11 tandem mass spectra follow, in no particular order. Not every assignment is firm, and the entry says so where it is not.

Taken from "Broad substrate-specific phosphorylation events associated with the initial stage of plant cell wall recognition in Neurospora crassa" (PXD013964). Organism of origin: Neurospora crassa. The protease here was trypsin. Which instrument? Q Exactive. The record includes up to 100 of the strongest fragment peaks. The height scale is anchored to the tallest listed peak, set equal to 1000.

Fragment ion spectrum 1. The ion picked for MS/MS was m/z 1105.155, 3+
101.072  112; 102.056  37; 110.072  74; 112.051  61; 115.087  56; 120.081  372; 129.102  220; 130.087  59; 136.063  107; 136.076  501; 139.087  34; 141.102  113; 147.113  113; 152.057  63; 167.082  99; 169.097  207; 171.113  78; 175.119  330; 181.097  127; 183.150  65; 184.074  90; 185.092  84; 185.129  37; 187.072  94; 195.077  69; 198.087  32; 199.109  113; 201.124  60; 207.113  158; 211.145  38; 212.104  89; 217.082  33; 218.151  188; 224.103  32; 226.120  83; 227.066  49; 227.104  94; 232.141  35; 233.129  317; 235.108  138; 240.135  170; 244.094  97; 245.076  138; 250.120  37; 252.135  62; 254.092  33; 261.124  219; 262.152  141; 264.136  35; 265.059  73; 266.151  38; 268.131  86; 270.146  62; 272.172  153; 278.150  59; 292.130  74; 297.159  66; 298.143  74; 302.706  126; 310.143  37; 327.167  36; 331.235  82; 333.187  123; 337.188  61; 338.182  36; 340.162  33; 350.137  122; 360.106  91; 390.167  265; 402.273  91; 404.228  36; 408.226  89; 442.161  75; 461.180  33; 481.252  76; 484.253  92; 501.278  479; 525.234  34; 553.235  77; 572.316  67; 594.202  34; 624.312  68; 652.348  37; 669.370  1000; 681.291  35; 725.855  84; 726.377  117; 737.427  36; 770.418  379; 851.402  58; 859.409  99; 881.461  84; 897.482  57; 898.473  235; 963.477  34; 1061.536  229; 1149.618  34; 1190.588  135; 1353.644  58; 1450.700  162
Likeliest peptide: YADEDQSGDALFALS(+79.97)PTPYEYQTPAPAASR picked at isotope +2 (confidence 70%) / YADEDQSGDALFALSPT(+79.97)PYEYQTPAPAASR picked at isotope +2 (confidence 15%) / YADEDQS(+79.97)GDALFALSPTPYEYQTPAPAASR picked at isotope +2 (confidence 10%)
Peak identities for the leading candidate:
- y7, 669.370
- Imm-Y, 136.076
- y5, 501.278
- y8, 770.418
- Imm-F, 120.081
- y1, 175.119
- int. PY-CO, 233.129
- int. PYE, 390.167
- y9, 898.473
- y10, 1061.536
- int. PY, 261.124
- int. PA, 169.097
- int. APA, 240.135
- y13, 1450.700
- a2, 207.113
- y2, 262.152
- b2, 235.108
- int. DE, 245.076
- y11, 1190.588
- int. PT-H2O, 181.097
- y3, 333.187
- b3, 350.137
- int. PA-CO, 141.102
- int. PT, 199.109
- Imm-Q, 101.072
- y16-H3PO4++, 859.409
- int. DQ, 244.094
- int. AD, 187.072
- y5-NH3, 484.253
- int. DED, 360.106
- int. PAPAA, 408.226
- y9-NH3, 881.461
- y13++, 725.855
- int. PT-CO, 171.113
- int. YQ, 292.130
- int. S(+79.97)P, 265.059
- y6, 572.316
- int. TPA-H2O, 252.135
- int. TPA, 270.146
- int. PAPA, 337.188
- y6-NH3++, 278.150
- y12, 1353.644
- int. DE-H2O, 227.066
- int. PAP, 266.151
- int. AL, 185.129
- y7-NH3, 652.348
- Imm-E, 102.056
- int. QTP, 327.167
- y4, 404.228
- int. YQ-CO, 264.136
- int. PYEYQ, 681.291
- b5, 594.202
- int. DE-CO, 217.082

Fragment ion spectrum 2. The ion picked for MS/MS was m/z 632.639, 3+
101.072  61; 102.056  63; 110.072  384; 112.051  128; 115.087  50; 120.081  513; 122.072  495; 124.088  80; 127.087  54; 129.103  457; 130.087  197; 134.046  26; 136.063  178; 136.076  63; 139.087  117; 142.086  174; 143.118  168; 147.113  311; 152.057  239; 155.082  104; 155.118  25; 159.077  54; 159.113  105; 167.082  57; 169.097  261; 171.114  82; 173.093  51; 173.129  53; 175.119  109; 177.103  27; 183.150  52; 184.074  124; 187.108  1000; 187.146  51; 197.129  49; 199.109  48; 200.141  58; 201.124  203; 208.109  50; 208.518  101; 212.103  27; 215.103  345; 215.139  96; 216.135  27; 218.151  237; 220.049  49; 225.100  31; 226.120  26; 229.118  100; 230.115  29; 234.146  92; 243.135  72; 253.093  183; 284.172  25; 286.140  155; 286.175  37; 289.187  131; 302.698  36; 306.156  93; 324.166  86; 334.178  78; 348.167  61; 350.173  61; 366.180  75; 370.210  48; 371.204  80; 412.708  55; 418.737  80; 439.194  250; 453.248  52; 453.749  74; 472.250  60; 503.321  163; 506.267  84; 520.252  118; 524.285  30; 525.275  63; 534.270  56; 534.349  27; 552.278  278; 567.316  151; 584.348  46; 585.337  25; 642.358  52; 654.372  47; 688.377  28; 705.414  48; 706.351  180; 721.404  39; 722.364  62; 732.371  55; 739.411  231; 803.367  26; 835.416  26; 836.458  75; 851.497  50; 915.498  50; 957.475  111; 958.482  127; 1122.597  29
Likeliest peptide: TAIHEVMEQQT(+79.97)ISISK picked at isotope +1 (confidence 40%) / TAIHEVMEQQTIS(+79.97)ISK picked at isotope +1 (confidence 20%)
Peak identities for the leading candidate:
- y1-H2O, 129.103
- Imm-H, 110.072
- y1, 147.113
- b5, 552.278
- y1-NH3, 130.087
- b9++, 520.252
- b2-H2O, 155.082
- y2, 234.146
- Imm-E, 102.056
- Imm-Q, 101.072
- b5-H2O, 534.270
- b2, 173.093
- b3, 286.175
- a5, 524.285
- y2-H2O, 216.135

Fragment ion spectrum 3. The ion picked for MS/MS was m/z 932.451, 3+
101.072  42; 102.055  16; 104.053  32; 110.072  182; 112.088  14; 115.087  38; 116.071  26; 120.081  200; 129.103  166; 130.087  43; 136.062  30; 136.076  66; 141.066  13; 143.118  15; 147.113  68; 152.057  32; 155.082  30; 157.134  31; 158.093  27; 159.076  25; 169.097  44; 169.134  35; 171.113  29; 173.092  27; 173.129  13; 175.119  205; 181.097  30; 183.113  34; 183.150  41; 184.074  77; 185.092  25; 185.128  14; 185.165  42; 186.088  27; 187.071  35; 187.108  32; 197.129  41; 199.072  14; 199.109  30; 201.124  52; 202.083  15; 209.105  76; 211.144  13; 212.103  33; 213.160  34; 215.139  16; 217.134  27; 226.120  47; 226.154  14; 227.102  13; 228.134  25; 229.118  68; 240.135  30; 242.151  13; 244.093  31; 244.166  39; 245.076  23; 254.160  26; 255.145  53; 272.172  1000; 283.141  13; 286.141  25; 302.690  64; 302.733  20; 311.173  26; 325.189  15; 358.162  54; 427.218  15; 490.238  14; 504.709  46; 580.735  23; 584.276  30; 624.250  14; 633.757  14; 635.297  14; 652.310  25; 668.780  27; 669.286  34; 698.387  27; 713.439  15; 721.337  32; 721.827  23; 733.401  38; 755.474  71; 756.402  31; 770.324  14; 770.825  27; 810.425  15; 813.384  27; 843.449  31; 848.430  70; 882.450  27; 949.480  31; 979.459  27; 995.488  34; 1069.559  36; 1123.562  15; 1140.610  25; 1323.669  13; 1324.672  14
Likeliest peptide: KRTFTTVADNQQT(+79.97)VQFPVYQGER picked at isotope +2 (confidence 25%) / KRTFT(+79.97)TVADNQQTVQFPVYQGER picked at isotope +2 (confidence 10%) / KRT(+79.97)FTTVADNQQTVQFPVYQGER picked at isotope +2 (confidence 10%) / KRTFTT(+79.97)VADNQQTVQFPVYQGER picked at isotope +2 (confidence 10%)
Peak identities for the leading candidate:
- y1, 175.119
- Imm-F, 120.081
- y7, 848.430
- Imm-Y, 136.076
- Imm-Q, 101.072
- y8, 995.488
- y3++, 181.097
- y1-NH3, 158.093
- y5, 652.310
- Imm-E, 102.055
- y9, 1123.562
- Imm-R-NH3, 112.088

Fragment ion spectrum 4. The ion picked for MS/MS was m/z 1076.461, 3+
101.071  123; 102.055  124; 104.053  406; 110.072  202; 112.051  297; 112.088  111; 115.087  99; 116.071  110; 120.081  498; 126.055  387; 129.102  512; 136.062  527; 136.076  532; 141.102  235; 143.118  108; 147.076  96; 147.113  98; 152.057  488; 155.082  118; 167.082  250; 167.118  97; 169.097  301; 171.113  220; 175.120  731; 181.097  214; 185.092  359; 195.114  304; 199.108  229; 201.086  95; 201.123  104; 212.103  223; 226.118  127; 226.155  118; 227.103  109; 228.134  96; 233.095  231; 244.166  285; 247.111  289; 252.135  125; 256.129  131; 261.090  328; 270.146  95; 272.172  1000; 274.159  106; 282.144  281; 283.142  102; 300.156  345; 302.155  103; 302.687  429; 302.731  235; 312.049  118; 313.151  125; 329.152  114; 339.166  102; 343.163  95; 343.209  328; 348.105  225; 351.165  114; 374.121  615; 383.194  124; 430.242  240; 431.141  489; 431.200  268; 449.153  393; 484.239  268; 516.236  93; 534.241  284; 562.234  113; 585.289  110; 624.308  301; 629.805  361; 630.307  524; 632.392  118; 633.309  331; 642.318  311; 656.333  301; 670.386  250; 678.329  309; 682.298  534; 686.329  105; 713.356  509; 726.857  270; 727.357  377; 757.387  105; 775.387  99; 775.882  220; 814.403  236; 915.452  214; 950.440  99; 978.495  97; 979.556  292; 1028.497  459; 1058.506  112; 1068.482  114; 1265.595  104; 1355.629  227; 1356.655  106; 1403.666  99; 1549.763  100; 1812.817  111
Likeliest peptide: EMMGIPT(+79.97)TTTTTAATTSSPPSS(+79.97)TTGPESAPR picked at isotope +1 (confidence 10%) / EMMGIPTTTTTTAATTSS(+79.97)PPSS(+79.97)TTGPESAPR picked at isotope +1 (confidence 10%) / EMMGIPTTTTTTAATTSS(+79.97)PPS(+79.97)STTGPESAPR picked at isotope +1 (confidence 5%) / EMMGIPT(+79.97)TTTTTAATTSSPPS(+79.97)STTGPESAPR picked at isotope +1 (confidence 5%)
Peak identities for the leading candidate:
- y2, 272.172
- y1, 175.120
- b3-H2O, 374.121
- y13++, 682.298
- y7, 713.356
- b4-H2O, 431.141
- Imm-M, 104.053
- b4, 449.153
- y13-H3PO4++, 633.309
- y3, 343.209
- b2, 261.090
- y6, 656.333
- a5, 534.241
- int. SPP, 282.144
- y4, 430.242
- y8, 814.403
- a2, 233.095
- y9, 915.452
- int. TGP, 256.129
- a1, 102.055
- b5, 562.234
- Imm-R-NH3, 112.088
- y13-H3PO4, 1265.595
- int. MGI, 302.155

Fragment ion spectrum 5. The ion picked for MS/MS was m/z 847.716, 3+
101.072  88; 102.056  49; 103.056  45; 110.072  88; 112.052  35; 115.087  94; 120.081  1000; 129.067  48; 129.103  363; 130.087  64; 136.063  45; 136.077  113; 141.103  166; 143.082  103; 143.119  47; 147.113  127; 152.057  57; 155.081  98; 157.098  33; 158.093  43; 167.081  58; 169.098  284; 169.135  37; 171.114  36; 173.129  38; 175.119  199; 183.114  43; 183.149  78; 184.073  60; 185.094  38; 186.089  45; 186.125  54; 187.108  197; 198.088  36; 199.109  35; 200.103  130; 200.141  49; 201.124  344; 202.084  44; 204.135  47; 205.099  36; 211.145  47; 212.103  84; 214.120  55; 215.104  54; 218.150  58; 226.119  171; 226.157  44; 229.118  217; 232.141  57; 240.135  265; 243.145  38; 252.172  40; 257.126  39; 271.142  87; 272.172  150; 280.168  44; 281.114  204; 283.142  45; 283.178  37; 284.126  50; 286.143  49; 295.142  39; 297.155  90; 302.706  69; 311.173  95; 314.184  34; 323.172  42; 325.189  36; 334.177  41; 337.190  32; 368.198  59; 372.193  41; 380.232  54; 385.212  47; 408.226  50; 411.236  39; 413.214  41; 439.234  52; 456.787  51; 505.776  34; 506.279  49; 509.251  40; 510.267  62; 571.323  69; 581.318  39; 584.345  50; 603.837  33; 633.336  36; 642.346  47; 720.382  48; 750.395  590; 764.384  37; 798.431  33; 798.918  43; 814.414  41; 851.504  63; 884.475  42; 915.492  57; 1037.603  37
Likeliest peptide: T(+79.97)TTRGGGSGAGSRGGGAGGAGGAGAGAGAGGGK picked at isotope +1 (confidence 45%)
Peak identities:
- y1-H2O, 129.103
- y2-NH3, 187.108
- y1, 147.113
- y1-NH3, 130.087
- y6-NH3++, 215.104
- y2-H2O, 186.125
- b3-H3PO4, 286.143
- y2, 204.135
- y9++, 323.172
- y5-NH3, 372.193
- b2-H3PO4, 185.094
- y3-H2O, 243.145

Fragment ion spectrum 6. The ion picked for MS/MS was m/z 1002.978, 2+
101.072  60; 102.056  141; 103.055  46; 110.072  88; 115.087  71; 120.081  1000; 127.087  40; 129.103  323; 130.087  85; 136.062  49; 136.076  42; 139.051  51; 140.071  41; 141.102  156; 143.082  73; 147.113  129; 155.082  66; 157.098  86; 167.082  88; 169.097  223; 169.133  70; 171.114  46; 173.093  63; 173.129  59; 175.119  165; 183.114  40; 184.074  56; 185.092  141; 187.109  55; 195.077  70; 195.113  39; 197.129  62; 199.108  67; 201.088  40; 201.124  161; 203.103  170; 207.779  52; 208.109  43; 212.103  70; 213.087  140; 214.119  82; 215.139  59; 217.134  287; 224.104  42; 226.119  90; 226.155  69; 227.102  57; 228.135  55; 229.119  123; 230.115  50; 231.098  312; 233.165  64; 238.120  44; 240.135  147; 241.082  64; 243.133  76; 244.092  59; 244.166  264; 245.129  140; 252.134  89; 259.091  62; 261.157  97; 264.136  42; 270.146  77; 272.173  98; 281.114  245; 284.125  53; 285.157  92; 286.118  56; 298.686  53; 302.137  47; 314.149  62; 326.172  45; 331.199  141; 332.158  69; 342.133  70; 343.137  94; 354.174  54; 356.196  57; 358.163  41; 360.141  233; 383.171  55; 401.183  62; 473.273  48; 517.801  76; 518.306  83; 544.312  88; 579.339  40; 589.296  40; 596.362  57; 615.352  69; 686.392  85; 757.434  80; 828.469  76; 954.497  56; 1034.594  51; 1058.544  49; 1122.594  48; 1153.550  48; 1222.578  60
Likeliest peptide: S(+79.97)PAAATAEPATEAAAAAAASPK (confidence 65%) / SPAAAT(+79.97)AEPATEAAAAAAASPK (confidence 20%)
Peak identities for the leading candidate:
- y1-H2O, 129.103
- y2, 244.166
- y3, 331.199
- Imm-E, 102.056
- y1, 147.113
- b2-H3PO4, 167.082
- y6, 544.312
- y1-NH3, 130.087
- y8, 686.392
- y9, 757.434
- y10, 828.469
- y2-H2O, 226.155
- y7, 615.352
- y12, 1058.544
- y5, 473.273
- b3-H3PO4, 238.120

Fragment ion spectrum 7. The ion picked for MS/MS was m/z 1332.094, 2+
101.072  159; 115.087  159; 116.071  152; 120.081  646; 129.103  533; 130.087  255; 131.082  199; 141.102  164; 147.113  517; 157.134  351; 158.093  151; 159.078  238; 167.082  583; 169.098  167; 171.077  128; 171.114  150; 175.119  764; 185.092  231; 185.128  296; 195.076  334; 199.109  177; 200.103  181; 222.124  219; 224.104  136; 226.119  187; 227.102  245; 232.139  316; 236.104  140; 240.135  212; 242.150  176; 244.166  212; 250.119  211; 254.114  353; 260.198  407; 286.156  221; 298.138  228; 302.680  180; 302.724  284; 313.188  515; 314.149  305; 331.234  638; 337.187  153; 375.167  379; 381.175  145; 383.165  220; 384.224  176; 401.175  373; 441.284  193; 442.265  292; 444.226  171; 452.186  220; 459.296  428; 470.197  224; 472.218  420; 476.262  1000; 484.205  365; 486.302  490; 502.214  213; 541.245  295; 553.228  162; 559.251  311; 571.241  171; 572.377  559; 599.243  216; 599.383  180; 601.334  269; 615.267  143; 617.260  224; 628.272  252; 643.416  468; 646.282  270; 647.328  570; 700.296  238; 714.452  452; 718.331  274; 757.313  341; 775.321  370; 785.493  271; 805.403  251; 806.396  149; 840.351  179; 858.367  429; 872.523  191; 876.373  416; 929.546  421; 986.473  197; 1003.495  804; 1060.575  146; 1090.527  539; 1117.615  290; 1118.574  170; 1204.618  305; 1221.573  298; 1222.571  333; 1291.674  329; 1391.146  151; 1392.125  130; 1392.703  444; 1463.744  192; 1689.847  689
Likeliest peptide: SAFS(+79.97)PSSETPEATSSGMGSAAALQALK (confidence 85%)
PTMs: phosphorylation on S4
Cleavages seen: 18 of 26
Peptide ends: one end was not made by the enzyme
Peak identities:
- y18, 1689.847
- Imm-F, 120.081
- y3, 331.234
- y5, 572.377
- y1-H2O, 129.103
- y1, 147.113
- int. ALQ, 313.188
- y6, 643.416
- y7, 714.452
- y15, 1392.703
- y4, 459.296
- y10, 929.546
- b5-H3PO4, 472.218
- b9-H3PO4, 876.373
- y2, 260.198
- b4-H3PO4, 375.167
- b8-H3PO4, 775.321
- y14, 1291.674
- b6-H3PO4, 559.251
- y13, 1204.618
- y4-NH3, 442.265
- y12, 1117.615
- y8, 785.493
- b7-H3PO4, 646.282
- y1-NH3, 130.087
- b2, 159.078
- int. PEA, 298.138
- int. PSSET, 502.214
- a2, 131.082
- y4-H2O, 441.284
- y16, 1463.744
- y9, 872.523
- int. AALQ, 384.224
- Imm-Q, 101.072
- y11, 1060.575

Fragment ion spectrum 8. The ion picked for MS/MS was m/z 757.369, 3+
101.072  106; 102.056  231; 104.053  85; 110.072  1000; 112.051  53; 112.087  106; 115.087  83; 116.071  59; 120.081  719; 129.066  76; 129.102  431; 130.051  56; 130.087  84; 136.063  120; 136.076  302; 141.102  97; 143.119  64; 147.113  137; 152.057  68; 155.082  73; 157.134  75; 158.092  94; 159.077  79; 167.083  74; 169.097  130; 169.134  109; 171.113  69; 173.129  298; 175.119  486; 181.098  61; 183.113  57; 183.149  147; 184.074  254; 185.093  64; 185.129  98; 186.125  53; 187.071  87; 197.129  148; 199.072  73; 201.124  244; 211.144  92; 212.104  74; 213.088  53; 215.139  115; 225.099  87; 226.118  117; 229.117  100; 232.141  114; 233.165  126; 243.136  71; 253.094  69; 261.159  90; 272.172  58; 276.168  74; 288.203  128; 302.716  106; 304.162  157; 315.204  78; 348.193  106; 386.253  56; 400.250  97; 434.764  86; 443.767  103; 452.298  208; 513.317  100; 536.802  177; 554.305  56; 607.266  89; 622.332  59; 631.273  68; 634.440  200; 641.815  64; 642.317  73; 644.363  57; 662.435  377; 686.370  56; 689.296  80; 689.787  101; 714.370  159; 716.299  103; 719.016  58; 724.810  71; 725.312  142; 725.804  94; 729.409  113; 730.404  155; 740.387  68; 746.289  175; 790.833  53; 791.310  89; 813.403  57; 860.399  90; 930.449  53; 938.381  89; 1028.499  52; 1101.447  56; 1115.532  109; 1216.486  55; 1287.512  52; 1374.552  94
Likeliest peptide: SIFIVS(+79.97)VDNVSSQQMHEIR picked at isotope +1 (confidence 55%) / SIFIVSVDNVS(+79.97)SQQMHEIR picked at isotope +1 (confidence 10%)
Peak identities for the leading candidate:
- Imm-H, 110.072
- Imm-F, 120.081
- y1, 175.119
- a2, 173.129
- b2, 201.124
- Imm-E, 102.056
- y2, 288.203
- y9, 1115.532
- Imm-R-NH3, 112.087
- b3, 348.193
- Imm-Q, 101.072
- y1-NH3, 158.092
- Imm-M, 104.053
- b2-H2O, 183.113
- y6, 813.403
- y4, 554.305
- y8, 1028.499

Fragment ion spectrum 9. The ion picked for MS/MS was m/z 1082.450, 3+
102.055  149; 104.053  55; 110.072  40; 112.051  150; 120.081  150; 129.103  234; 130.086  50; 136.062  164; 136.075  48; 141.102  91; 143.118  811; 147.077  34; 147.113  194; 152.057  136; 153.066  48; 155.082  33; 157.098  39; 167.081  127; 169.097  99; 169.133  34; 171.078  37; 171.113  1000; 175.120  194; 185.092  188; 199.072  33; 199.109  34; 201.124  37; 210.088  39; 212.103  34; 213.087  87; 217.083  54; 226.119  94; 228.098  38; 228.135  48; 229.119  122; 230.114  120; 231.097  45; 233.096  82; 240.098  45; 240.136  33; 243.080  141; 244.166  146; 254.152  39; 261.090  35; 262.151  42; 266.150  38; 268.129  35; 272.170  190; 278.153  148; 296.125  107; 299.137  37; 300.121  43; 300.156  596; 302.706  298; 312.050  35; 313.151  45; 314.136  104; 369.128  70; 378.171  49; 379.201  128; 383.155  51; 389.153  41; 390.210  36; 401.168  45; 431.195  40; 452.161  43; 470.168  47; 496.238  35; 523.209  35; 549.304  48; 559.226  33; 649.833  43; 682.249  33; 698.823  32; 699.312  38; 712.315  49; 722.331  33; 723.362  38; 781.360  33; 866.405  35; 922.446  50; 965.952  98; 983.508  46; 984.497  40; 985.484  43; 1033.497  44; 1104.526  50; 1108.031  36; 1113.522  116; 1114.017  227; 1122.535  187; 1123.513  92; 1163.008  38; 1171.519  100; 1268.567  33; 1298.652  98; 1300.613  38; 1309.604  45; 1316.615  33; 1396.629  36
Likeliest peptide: AVEMGSTEPSESISESEPS(+79.97)RPSS(+79.97)SSGLTMK picked at isotope +1 (confidence 20%) / AVEMGSTEPSESISESEPS(+79.97)RPS(+79.97)SSSGLTMK picked at isotope +1 (confidence 15%) / AVEMGSTEPSESISESEPSRPS(+79.97)S(+79.97)SSGLTMK picked at isotope +1 (confidence 10%) / AVEMGSTEPSESISESEPS(+79.97)RPSSS(+79.97)SGLTMK picked at isotope +1 (confidence 5%)
Peak identities for the leading candidate:
- b2, 171.113
- a2, 143.118
- b3, 300.156
- y1-H2O, 129.103
- y1, 147.113
- Imm-E, 102.055
- y2, 278.153
- y3, 379.201
- int. EPS-H2O, 296.125
- int. EPS, 314.136
- y22-H3PO4++, 1171.519
- Imm-M, 104.053
- y1-NH3, 130.086
- y5, 549.304
- int. PSES, 401.168
- b4, 431.195
- y5-H2O++, 266.150
- y7, 723.362
- y13-H3PO4, 1396.629
- y13-H3PO4++, 698.823

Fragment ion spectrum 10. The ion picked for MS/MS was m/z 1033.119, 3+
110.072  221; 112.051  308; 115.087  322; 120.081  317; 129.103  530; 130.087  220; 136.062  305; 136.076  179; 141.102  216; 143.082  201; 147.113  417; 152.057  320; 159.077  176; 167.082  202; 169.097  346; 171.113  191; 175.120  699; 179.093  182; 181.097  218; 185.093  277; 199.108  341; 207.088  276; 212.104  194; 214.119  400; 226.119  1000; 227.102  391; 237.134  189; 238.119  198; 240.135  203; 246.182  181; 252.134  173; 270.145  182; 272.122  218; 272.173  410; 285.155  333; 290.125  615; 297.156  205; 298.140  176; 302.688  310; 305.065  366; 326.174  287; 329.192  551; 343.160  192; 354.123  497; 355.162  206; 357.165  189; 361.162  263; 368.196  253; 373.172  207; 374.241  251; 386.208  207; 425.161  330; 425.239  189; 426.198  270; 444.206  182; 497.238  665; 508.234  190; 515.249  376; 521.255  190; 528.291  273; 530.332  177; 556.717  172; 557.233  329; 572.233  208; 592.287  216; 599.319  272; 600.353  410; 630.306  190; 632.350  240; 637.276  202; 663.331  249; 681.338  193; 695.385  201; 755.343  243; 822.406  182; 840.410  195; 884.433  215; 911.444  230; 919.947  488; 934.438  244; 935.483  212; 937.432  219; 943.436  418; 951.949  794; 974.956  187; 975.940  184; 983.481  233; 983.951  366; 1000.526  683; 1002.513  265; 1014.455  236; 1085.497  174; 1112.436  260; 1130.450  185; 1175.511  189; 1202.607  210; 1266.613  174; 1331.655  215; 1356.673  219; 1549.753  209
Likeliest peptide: no reliable match

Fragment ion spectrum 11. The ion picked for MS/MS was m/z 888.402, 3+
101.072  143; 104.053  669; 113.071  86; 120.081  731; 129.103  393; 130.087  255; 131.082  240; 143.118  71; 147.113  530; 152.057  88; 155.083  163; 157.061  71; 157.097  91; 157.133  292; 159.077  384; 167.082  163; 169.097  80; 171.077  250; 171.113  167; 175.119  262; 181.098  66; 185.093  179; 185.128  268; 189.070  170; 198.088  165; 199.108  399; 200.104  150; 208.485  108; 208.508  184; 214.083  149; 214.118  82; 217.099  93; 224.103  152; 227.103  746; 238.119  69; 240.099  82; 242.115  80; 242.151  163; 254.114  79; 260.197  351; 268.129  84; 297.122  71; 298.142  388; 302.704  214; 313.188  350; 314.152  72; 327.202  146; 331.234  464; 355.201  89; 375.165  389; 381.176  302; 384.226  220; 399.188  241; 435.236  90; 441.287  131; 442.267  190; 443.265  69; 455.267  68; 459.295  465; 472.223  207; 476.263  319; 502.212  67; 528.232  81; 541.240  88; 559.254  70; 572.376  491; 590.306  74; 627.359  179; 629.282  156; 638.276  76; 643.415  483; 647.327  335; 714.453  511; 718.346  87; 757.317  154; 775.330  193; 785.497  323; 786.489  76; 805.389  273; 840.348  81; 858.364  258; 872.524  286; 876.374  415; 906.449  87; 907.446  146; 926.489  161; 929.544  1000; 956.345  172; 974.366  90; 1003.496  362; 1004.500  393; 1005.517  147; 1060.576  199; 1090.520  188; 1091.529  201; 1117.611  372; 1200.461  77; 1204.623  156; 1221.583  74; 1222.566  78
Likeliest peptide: SAFS(+79.97)PSSETPEATSSGMGSAAALQALK (confidence 90%)
PTMs: phosphorylation on S4
Cleavages seen: 16 of 26
Peptide ends: one end was not made by the enzyme
Peak identities:
- y10, 929.544
- int. PE, 227.103
- Imm-F, 120.081
- Imm-M, 104.053
- y1, 147.113
- y7, 714.453
- y5, 572.376
- y6, 643.415
- y4, 459.295
- y3, 331.234
- b9-H3PO4, 876.374
- int. TP, 199.108
- y1-H2O, 129.103
- b4-H3PO4, 375.165
- int. PEA, 298.142
- b2, 159.077
- y12, 1117.611
- y2, 260.197
- int. ALQ, 313.188
- y8, 785.497
- int. AL-CO, 157.133
- y9, 872.524
- int. AL, 185.128
- y1-NH3, 130.087
- int. TPEA, 399.188
- a2, 131.082
- int. AALQ, 384.226
- b5-H3PO4, 472.223
- y11, 1060.576
- b8-H3PO4, 775.330
- y4-NH3, 442.267
- int. PS, 185.093
- b9-H2O, 956.345
- int. GM, 189.070
- int. TP-CO, 171.113
- int. PS-H2O, 167.082
- int. LQ, 242.151
- y13, 1204.623
- int. QA, 200.104
- int. AAAL, 327.202
- Imm-Q, 101.072
- int. PS-CO, 157.097
- b9, 974.366
- int. AAA, 214.118
- b11, 1200.461
- b6-H3PO4, 559.254
- int. PSSET, 502.212
- int. TP-H2O, 181.098